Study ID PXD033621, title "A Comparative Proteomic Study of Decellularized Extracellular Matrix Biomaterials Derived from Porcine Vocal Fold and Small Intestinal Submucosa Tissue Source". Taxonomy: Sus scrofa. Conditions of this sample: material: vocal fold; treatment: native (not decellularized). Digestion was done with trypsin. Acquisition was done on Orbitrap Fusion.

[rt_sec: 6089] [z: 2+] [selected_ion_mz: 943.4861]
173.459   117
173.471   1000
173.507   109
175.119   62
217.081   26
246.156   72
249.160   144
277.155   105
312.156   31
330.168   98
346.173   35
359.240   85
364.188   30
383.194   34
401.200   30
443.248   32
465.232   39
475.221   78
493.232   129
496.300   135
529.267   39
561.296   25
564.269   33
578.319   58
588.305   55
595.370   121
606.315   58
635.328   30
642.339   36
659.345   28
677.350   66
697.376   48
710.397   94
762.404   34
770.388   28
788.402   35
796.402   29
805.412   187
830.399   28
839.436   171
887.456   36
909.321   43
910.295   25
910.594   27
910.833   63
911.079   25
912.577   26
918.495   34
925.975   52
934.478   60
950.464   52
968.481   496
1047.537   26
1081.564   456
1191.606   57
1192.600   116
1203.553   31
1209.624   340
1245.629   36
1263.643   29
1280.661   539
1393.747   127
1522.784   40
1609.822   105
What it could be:
#1 YLSELAQLEEDVHLAR (high)
PTMs: none
Elemental formula: C83H132N22O28
Precursor error: -0.3 ppm
Neutral mass: 1884.958 Da
Order not fixed by the main ion series: Y1-L2
Ions assigned: {"175.119": "y1", "217.081": "internal SE", "246.156": "y2", "249.160": "a2", "277.155": "b2", "312.156": "internal LSE-H2O", "330.168": "internal LSE", "346.173": "b3-H2O", "359.240": "y3", "364.188": "b3", "443.248": "internal LSEL", "465.232": "a4", "475.221": "b4-H2O", "493.232": "b4", "496.300": "y4", "578.319": "a5", "588.305": "b5-H2O", "595.370": "y5", "606.315": "b5", "659.345": "b6-H2O", "677.350": "b6", "697.376": "y12 2+", "710.397": "y6", "796.402": "y14-H2O 2+", "805.412": "b7", "839.436": "y7", "918.495": "b8", "934.478": "prec-H2O 2+", "950.464": "y8-H2O", "968.481": "y8", "1047.537": "b9", "1081.564": "y9", "1191.606": "y10-H2O", "1192.600": "y10-NH3", "1209.624": "y10", "1263.643": "y11-NH3", "1280.661": "y11", "1393.747": "y12", "1522.784": "y13", "1609.822": "y14"}